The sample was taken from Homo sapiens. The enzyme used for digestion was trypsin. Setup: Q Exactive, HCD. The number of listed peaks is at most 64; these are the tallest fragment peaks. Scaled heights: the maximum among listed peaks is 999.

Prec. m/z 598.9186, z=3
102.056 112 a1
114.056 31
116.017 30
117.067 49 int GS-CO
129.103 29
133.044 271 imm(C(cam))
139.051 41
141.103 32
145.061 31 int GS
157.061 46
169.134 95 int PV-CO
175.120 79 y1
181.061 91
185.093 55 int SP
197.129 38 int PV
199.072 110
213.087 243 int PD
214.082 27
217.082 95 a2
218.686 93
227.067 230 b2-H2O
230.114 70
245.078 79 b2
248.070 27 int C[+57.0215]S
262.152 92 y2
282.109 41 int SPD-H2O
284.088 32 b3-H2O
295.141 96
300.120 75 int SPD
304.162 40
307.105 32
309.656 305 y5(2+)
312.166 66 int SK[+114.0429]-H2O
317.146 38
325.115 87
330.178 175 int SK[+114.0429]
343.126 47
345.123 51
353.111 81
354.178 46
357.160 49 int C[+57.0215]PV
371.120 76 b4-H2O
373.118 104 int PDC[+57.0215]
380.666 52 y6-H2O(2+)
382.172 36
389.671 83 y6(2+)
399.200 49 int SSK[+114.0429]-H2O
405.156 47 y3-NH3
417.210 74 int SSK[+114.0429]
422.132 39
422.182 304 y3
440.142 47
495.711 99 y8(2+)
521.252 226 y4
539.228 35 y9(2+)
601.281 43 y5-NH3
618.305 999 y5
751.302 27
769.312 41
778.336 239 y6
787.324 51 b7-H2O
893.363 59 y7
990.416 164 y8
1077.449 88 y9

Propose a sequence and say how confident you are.
* EDGSSK[+114.0429]SPDC[+57.0215]PVC[+57.0215]SR - near certain

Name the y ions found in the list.
y1, y2, y3, y4, y5, y6, y7, y8 and y9.

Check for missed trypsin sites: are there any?
No missed cleavages.

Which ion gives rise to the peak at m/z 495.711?
The m/z 495.711 peak is y8(2+), meaning the last 8 residues (PDCPVCSR), charge 2+.